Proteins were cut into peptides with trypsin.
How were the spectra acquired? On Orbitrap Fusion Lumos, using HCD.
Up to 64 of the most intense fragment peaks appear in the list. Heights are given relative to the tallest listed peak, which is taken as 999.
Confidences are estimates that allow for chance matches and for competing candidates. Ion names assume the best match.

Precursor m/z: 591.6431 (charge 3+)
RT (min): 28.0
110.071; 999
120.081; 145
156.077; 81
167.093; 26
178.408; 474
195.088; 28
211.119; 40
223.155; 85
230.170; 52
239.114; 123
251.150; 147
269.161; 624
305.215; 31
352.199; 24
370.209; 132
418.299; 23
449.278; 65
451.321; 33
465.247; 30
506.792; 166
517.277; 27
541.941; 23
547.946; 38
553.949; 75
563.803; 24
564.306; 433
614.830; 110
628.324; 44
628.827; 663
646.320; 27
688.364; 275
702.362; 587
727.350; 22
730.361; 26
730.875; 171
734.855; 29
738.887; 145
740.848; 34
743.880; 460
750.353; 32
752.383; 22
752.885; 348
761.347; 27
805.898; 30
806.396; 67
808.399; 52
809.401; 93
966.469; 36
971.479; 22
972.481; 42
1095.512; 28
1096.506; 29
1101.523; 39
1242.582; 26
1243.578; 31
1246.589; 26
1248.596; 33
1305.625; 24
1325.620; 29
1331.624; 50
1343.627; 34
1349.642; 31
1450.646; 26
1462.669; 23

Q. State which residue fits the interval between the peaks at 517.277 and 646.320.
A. Gap 129.043: glutamate (E), residue mass 129.043.

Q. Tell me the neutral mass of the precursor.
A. From (m/z − 1.00728) × 3 we get 1771.907 Da.

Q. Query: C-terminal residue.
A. The residue is leucine or isoleucine (L/I).

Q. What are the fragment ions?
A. 110.071 -> H immonium; 120.081 -> F immonium; 211.119 -> int(TH-CO); 239.114 -> int(TH); 251.150 -> y2-H2O; 269.161 -> y2; 305.215 -> whole tag; 352.199 -> y3-H2O; 370.209 -> y3; 449.278 -> b2 2+; 465.247 -> b1; 506.792 -> b3 2+; 517.277 -> y4; 564.306 -> b4 2+; 628.827 -> b5 2+; 646.320 -> y5; 702.362 -> b6 2+; 743.880 -> b7-H2O 2+; 752.885 -> b7 2+; 761.347 -> y6

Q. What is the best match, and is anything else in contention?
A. [+304.2071]-C[+57.0215]K[+304.2071]DDEFTHL, very high, 99%

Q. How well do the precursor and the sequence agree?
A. theoretical_mz=591.6426; error=+0.8 ppm.

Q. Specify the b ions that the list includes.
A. b1, b2, b3, b4, b5, b6 and b7.